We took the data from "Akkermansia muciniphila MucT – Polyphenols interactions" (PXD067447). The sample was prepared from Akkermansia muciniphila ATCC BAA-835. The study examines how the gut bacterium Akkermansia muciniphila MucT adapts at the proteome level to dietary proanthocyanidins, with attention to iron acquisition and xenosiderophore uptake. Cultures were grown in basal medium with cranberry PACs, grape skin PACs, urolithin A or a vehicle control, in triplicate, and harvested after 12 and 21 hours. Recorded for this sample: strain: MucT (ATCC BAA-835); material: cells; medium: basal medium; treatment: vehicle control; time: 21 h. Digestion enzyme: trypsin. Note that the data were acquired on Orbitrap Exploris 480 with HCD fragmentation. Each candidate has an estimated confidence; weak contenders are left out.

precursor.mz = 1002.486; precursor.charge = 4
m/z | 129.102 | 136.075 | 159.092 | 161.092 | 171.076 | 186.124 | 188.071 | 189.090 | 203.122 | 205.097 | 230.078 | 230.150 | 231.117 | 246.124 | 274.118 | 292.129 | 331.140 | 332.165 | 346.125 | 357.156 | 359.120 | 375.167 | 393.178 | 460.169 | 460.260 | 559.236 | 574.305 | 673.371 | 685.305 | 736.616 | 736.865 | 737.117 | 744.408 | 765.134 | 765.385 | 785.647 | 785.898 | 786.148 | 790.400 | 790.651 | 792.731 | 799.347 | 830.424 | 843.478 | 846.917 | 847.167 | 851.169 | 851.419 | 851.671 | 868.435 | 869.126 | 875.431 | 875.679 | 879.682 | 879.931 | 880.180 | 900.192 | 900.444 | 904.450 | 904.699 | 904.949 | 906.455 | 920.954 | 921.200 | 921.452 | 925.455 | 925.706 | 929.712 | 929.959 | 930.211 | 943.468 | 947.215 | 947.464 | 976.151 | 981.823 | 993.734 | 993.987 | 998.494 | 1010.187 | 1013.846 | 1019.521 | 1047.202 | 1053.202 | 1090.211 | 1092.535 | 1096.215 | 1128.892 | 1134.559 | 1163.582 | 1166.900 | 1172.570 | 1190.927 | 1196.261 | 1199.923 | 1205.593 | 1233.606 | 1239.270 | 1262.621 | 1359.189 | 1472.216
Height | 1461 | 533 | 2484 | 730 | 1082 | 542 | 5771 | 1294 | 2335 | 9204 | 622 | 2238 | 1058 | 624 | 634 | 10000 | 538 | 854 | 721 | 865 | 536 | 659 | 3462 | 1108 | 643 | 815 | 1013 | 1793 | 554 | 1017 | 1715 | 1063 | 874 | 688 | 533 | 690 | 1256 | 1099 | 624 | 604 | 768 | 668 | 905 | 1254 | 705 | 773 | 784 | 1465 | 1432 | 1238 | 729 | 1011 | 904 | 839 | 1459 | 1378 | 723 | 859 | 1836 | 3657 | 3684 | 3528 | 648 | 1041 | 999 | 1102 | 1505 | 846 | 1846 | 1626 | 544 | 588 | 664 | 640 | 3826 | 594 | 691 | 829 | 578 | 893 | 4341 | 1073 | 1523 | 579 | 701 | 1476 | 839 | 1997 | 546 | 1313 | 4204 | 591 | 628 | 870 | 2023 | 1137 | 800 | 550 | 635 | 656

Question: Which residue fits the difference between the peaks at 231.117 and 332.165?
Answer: Delta = 101.048; match: threonine (T) (residue mass 101.048).

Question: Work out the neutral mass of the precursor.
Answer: Result 4005.915 Da; calc: (m/z − 1.00728) × 4.

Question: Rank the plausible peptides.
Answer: MVTKNVAVYSTGKDKQGSTADGHINNPELTEDNVTSW - 0.99

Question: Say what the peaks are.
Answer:
* 136.075 = imm Y
* 159.092 = imm W
* 161.092 = internal ST-CO
* 171.076 = internal ST-H2O
* 186.124 = internal GK
* 189.090 = internal ST
* 203.122 = a2
* 205.097 = y1
* 230.078 = internal DN
* 230.150 = internal TK
* 231.117 = b2
* 274.118 = y2-H2O
* 292.129 = y2
* 332.165 = b3
* 346.125 = internal TED
* 359.120 = internal EDN
* 375.167 = y3-H2O
* 393.178 = y3
* 460.169 = internal TEDN
* 460.260 = b4
* 574.305 = b5
* 673.371 = b6
* 685.305 = internal PELTED
* 744.408 = b7
* 792.731 = b23+++
* 830.424 = b24+++
* 843.478 = b8
* 868.435 = b25+++
* 906.455 = b26+++
* 981.823 = b28+++
* 1019.521 = b29+++
* 1053.202 = b30+++
* 1096.215 = b31+++
* 1134.559 = b32+++
* 1172.570 = b33+++
* 1205.593 = b34+++
* 1239.270 = b35+++
* 1359.189 = b26++
* 1472.216 = b28++

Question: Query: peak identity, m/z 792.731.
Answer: Ion b23+++ is the peak at m/z 792.731: the first 23 residues (MVTKNVAVYSTGKDKQGSTADGH), charge 3+.

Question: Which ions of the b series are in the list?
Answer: b2, b3, b4, b5, b6, b7, b8, b23, b24, b25, b26, b28, b29, b30, b31, b32, b33, b34 and b35.

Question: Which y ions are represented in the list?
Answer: y1, y2 and y3.

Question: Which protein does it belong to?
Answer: Prepilin-type N-terminal cleavage/methylation domain-containing protein (Amuc_0745, B2UQ46), residues 177 to 213.